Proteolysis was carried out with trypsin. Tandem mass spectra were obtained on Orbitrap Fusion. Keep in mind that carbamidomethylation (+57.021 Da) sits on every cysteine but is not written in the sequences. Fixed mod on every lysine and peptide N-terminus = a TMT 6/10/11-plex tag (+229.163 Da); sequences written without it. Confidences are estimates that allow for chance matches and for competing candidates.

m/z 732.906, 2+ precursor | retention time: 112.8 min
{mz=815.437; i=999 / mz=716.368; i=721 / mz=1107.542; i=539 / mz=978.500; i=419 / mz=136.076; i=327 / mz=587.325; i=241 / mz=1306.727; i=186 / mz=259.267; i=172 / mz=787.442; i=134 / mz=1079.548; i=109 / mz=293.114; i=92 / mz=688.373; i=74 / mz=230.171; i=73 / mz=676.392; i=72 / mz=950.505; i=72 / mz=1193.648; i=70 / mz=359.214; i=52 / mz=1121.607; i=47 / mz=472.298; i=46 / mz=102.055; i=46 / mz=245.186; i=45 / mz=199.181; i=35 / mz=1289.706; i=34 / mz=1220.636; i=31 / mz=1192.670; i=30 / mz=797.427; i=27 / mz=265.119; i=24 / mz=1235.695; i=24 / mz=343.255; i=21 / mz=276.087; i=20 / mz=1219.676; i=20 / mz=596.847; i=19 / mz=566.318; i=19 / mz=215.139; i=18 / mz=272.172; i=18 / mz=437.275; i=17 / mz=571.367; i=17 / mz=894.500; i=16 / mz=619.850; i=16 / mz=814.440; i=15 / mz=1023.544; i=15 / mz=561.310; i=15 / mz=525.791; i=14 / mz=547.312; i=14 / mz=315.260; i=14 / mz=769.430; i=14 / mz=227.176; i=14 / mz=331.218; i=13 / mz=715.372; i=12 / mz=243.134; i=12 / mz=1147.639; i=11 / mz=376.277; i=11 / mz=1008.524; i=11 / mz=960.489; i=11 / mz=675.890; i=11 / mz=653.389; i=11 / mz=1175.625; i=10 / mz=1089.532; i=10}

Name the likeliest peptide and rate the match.
ELN[Deamidated]EVYELLL
Confidence: 99%

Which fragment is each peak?
y2 at 245.186, b1 at 359.214, b2 at 472.298, b3 at 587.325, b4 at 716.368, b5 at 815.437, b6 at 978.500, b7 at 1107.542, b8 at 1220.636, y2-18 at 227.176, b5-18 at 797.427, b6-18 at 960.489, b7-18 at 1089.532, a1 at 331.218, a4 at 688.373, a5 at 787.442, a6 at 950.505, a7 at 1079.548, internal-EL-28 at 215.139, internal-EL at 243.134, internal-YE-28 at 265.119, internal-YE at 293.114, imm. E at 102.055, imm. Y at 136.076, cleaved tag at 230.171